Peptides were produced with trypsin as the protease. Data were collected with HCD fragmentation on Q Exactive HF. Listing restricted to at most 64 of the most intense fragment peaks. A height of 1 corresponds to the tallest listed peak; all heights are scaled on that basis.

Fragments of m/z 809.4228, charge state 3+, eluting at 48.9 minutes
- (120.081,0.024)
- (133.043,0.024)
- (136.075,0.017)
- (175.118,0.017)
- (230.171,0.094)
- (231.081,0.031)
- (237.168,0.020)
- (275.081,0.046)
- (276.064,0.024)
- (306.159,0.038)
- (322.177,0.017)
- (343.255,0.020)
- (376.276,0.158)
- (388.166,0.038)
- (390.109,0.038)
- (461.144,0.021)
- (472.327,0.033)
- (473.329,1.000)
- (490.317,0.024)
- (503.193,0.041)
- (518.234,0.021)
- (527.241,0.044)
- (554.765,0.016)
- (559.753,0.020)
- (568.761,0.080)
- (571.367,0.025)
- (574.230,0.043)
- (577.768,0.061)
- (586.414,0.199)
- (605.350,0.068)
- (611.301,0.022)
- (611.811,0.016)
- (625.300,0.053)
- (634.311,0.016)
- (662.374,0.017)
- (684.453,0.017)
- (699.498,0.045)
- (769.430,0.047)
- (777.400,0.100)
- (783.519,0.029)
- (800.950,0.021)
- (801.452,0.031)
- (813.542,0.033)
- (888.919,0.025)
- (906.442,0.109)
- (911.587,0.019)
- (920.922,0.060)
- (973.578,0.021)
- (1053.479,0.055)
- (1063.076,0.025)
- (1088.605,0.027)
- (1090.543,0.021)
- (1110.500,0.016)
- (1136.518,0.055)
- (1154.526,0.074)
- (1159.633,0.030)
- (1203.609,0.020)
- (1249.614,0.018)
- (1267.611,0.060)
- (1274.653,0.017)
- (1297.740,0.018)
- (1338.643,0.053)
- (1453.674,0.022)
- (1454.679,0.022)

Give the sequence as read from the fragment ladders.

Precursor record: m/z 809.4228 | charge 3+ | neutral mass 2425.247 Da.

From a start of water plus a proton (19.018), the y ions read from the C-terminal end:
y1 376.276: +357.258 = K(+229.16)
y2 473.329: +97.053 = P
y3 586.414: +113.085 = L/I
y4 699.498: +113.084 = L/I
y5 813.542: +114.044 = N
y6 973.578: +160.036 = C(+57.02)
y7 1088.605: +115.027 = D
y8 1159.633: +71.028 = A
The gap from the last y ion to the whole peptide (MH+) is 1266.62, which corresponds to a stretch of undetermined residues

The b series is read from the N-terminus and starts from a proton (1.007):
b? 605.350: +604.343 = a stretch of undetermined residues
b? 662.374: +57.024 = G
b? 777.400: +115.026 = D
b? 906.442: +129.042 = E
b? 1053.479: +147.037 = M(+15.99)
b? 1154.526: +101.047 = T
b? 1267.611: +113.085 = L/I
b? 1338.643: +71.032 = A
b? 1453.674: +115.031 = D

From these steps alone: <604.343>GDEM[Oxidation]TLADC[Carbamidomethyl]NLLPK[TMT6plex]. Each L may be isoleucine.

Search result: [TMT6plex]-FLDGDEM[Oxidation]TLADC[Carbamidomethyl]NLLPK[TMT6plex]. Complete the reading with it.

Gap 604.343 -> [TMT6plex]-FLD (604.342)
The whole peptide comes to 2425.227 Da, against 2425.247 measured.

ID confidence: good
Ion assignments: 120.081 -> immonium F, 133.043 -> immonium C(cam), 230.171 -> whole tag, 237.168 -> y2(2+), 275.081 -> int C[Carbamidomethyl]N, 276.064 -> int DC[Carbamidomethyl], 376.276 -> y1, 388.166 -> int C[Carbamidomethyl]NL, 390.109 -> int DC[Carbamidomethyl]N, 461.144 -> int ADC[Carbamidomethyl]N, 473.329 -> y2, 503.193 -> int DC[Carbamidomethyl]NL, 586.414 -> y3, 605.350 -> b3, 662.374 -> b4, 699.498 -> y4, 777.400 -> b5, 813.542 -> y5, 906.442 -> b6, 973.578 -> y6, 1053.479 -> b7, 1088.605 -> y7, 1136.518 -> b8-H2O, 1154.526 -> b8, 1159.633 -> y8, 1203.609 -> b9-CH4SO, 1267.611 -> b9, 1274.653 -> b10-CH4SO, 1338.643 -> b10, 1453.674 -> b11, 1454.679 -> b11 M+1